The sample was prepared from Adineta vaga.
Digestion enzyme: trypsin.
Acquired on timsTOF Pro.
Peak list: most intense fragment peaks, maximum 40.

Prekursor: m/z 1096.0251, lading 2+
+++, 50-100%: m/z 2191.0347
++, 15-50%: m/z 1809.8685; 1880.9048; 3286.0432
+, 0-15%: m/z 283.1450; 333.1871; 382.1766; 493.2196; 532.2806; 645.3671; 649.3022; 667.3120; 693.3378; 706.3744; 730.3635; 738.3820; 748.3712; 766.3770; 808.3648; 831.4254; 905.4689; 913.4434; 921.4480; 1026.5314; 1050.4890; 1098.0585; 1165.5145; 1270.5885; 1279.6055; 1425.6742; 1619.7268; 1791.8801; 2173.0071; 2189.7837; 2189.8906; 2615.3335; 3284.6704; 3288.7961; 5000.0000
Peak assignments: [(333.1871, "y3 +SAR"), (493.2196, "y4 +C(cam)"), (693.3378, "y6 +SL"), (808.3648, "y7 +D"), (921.4480, "y8 +I"), (1050.4890, "y9 +E"), (1165.5145, "y10 +D"), (1425.6742, "y12 +FI"), (1809.8685, "y16"), (1880.9048, "y17 +A"), (382.1766, "b3 +FYA"), (667.3120, "b6 +PST"), (766.3770, "b7 +V"), (913.4434, "b8 +F"), (1026.5314, "b9 +I"), (1270.5885, "b11 +DE"), (649.3022, "b6-H2O"), (748.3712, "b7-H2O"), (283.1450, "a2"), (738.3820, "a7"), (2191.0347, "p"), (532.2806, "int PSTVF")]
Rank 1: FYAPSTVFIDEIDSLC(cam)SAR
Reliability: 99%
Modifications: carbamidomethylation on C16 | Chemical formula: C98H147N23O32S | Cleavages seen: 12 of 18 | Observed mass: 2190.036 Da